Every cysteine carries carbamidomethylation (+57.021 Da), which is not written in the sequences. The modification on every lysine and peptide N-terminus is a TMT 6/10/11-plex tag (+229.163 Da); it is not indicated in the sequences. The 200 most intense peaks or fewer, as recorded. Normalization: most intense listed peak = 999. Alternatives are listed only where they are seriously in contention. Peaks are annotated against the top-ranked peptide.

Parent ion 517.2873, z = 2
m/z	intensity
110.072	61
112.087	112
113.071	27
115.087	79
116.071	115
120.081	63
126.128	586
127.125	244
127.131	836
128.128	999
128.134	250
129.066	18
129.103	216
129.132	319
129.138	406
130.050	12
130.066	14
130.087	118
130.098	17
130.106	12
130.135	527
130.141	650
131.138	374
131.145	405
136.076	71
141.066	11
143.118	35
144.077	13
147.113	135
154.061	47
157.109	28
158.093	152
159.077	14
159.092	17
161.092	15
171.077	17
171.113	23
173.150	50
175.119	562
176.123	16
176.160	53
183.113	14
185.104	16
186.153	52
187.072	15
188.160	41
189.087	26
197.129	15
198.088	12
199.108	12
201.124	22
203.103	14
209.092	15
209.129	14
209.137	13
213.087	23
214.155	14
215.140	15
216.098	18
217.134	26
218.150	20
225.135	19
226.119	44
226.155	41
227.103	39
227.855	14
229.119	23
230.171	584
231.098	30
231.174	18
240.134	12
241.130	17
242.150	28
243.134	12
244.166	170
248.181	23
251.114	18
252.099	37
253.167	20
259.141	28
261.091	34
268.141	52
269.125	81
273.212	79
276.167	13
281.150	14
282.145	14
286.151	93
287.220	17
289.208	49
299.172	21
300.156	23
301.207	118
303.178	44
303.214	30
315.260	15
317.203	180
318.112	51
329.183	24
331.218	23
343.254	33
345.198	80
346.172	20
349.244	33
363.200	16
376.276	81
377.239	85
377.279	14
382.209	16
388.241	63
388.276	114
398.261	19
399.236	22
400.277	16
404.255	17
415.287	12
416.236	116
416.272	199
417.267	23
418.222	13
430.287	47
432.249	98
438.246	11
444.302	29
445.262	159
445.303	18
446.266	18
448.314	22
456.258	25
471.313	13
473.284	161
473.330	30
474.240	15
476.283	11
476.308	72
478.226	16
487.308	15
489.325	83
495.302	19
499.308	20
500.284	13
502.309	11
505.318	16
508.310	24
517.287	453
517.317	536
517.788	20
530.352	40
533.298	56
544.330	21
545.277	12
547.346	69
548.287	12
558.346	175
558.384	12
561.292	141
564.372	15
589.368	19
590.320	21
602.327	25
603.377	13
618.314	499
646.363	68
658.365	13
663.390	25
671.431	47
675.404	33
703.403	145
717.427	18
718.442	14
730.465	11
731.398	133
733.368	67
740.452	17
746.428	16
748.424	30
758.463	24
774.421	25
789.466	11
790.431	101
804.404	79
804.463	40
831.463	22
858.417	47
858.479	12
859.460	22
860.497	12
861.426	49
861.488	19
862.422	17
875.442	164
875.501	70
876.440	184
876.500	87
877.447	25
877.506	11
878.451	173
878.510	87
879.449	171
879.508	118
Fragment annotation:
  175.119 y1 +R
  303.178 y2 +Q
  473.284 y4 +GL
  602.327 y5 +E
  733.368 y6 +M
  301.207 b1 +A
  432.249 b2 +M
  561.292 b3 +E
  618.314 b4 +G
  731.398 b5 +L
  859.460 b6 +Q
  157.109 y1-H2O
  158.093 y1-NH3
  286.151 y2-NH3
  399.236 y3-NH3
  456.258 y4-NH3
  273.212 a1
  404.255 a2
  533.298 a3
  590.320 a4
  703.403 a5
  831.463 a6
  517.287 parent^2
  282.145 int EGL-H2O
  299.172 int GLQ
  300.156 int EGL
  318.112 int MEG
  112.087 imm. R-NH3
  230.171 intact tag
  126.128 reporter ion
  127.125 reporter ion
  127.131 reporter ion
  128.128 reporter ion
  128.134 reporter ion
  129.132 reporter ion
  129.138 reporter ion
  130.135 reporter ion
  130.141 reporter ion
  131.138 reporter ion
  131.145 reporter ion
  176.123 y1 iso1
  231.174 intact tag iso1
  517.788 parent^2 iso1
Best candidate: AMEGLQR, probability 99%
Modified residues: only the fixed ones | Chemical formula: C40[13C]4H77N12[15N]O13S | Error: +1.1 ppm | Cleavages seen: 6 of 6 | From protein: E3 ubiquitin-protein ligase HRD1 (sip3, Q95SP2) | Precursor neutral mass: 1032.560 Da | Order taken from the database: none

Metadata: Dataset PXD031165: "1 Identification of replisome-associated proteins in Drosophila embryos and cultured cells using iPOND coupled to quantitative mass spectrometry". Sample source (organism): Drosophila melanogaster. Proteolysis was carried out with trypsin. The technique used to fragment the peptides was HCD.